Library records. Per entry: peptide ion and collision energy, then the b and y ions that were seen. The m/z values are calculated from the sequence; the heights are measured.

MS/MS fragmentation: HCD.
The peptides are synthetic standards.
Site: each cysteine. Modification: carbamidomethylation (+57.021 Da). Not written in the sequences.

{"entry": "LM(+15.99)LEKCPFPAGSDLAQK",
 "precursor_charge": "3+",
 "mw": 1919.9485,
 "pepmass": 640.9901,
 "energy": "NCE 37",
 "peaks": {"147.113": [36, "y1"], "261.127": [61, "b2"], "275.171": [16, "y2"], "346.208": [21, "y3"], "374.211": [12, "b3"], "396.193": [7, "b6++"], "443.735": [16, "y9++"], "444.720": [11, "b7++"], "459.293": [23, "y4"], "503.253": [13, "b4"], "574.320": [6, "y5"], "718.373": [43, "y7"], "789.410": [36, "y8"], "791.379": [23, "b6"], "886.463": [100, "y9"], "1035.500": [6, "b8"], "1130.584": [11, "y11"]}}

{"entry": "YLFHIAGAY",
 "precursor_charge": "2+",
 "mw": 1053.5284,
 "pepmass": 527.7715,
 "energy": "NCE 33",
 "peaks": {"182.081": [100, "y1"], "253.118": [17, "y2"], "277.155": [8, "b2"], "310.140": [3, "y3"], "381.177": [1, "y4"], "401.716": [2, "b7++"], "494.261": [3, "y5"], "561.282": [25, "b4"], "631.320": [5, "y6"], "674.366": [19, "b5"], "745.403": [12, "b6"], "778.388": [21, "y7"], "802.425": [29, "b7"], "873.462": [33, "b8"], "891.472": [6, "y8"]}}

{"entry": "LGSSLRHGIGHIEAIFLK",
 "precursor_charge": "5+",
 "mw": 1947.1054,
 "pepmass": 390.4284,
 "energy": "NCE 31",
 "peaks": {"147.113": [100, "y1"], "171.113": [18, "b2"], "204.136": [12, "y3++"], "260.197": [58, "y2"], "372.540": [7, "b11+++"], "376.214": [4, "b7++"], "404.725": [8, "b8++"], "407.265": [56, "y3"], "453.249": [14, "b13+++"], "476.928": [4, "b14+++"], "485.790": [6, "y8++"], "489.778": [6, "b10++"], "497.625": [5, "y13+++"], "514.300": [6, "y9++"], "520.349": [11, "y4"], "558.307": [67, "b11++"], "564.330": [17, "y15+++"], "591.386": [20, "y5"], "599.353": [10, "y11++"], "614.849": [11, "b12++"], "679.370": [23, "b13++"], "714.889": [25, "b14++"], "720.429": [30, "y6"], "751.421": [6, "b7"], "808.442": [26, "b8"], "833.513": [10, "y7"], "978.548": [14, "b10"]}}

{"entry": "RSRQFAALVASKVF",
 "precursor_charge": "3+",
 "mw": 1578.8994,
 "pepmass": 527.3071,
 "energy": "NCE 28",
 "peaks": {"166.086": [23, "y1"], "197.128": [1, "y3++"], "200.624": [1, "b3++"], "265.155": [17, "y2"], "393.250": [2, "y3"], "465.767": [2, "b8++"], "480.282": [1, "y4"], "515.301": [12, "b9++"], "550.820": [36, "b10++"], "551.319": [17, "y5"], "594.336": [70, "b11++"], "650.387": [3, "y6"], "658.383": [100, "b12++"], "707.917": [6, "b13++"]}}

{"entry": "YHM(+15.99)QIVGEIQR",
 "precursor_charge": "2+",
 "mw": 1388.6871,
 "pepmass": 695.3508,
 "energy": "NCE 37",
 "peaks": {"175.119": [20, "y1"], "301.130": [100, "b2"], "303.178": [4, "y2"], "416.262": [14, "y3"], "448.165": [11, "b3"], "545.290": [4, "y9++"], "545.304": [4, "y4"], "576.224": [5, "b4"], "602.326": [31, "y5"], "613.819": [6, "y10++"], "689.308": [3, "b5"], "701.394": [42, "y6"], "814.478": [30, "y7"], "942.537": [45, "y8"], "1089.572": [12, "y9"]}}

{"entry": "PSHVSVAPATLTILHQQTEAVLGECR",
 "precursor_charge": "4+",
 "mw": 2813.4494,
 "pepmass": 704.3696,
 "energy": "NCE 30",
 "peaks": {"175.119": [6, "y1"], "185.092": [2, "b2"], "317.652": [11, "y5++"], "322.151": [6, "b3"], "335.150": [15, "y2"], "339.682": [3, "b7++"], "367.187": [1, "y6++"], "388.208": [11, "b8++"], "421.219": [10, "b4"], "423.727": [6, "b9++"], "464.192": [8, "y3"], "474.251": [10, "b10++"], "508.251": [5, "b5"], "521.214": [100, "y4"], "530.793": [3, "b11++"], "581.317": [7, "b12++"], "594.328": [2, "b17+++"], "607.320": [8, "b6"], "628.011": [4, "b18+++"], "634.298": [59, "y5"], "637.859": [2, "b13++"], "671.025": [2, "b19+++"], "678.357": [34, "b7"], "713.041": [4, "y19+++"], "714.338": [11, "y12++"], "733.366": [17, "y6"], "770.880": [8, "y13++"], "804.403": [15, "y7"], "826.960": [2, "b16++"], "827.422": [8, "y14++"], "827.443": [8, "b24+++"], "846.447": [7, "b9"], "877.946": [21, "y15++"], "890.989": [7, "b17++"], "934.488": [9, "y16++"], "941.513": [4, "b18++"], "947.495": [7, "b10"], "985.012": [8, "y17++"], "1006.034": [10, "b19++"], "1020.531": [4, "y18++"], "1034.494": [3, "y9"], "1041.553": [28, "b20++"], "1060.579": [5, "b11"], "1069.057": [4, "y19++"], "1091.087": [7, "b21++"], "1162.552": [2, "y10"], "1290.611": [3, "y11"]}}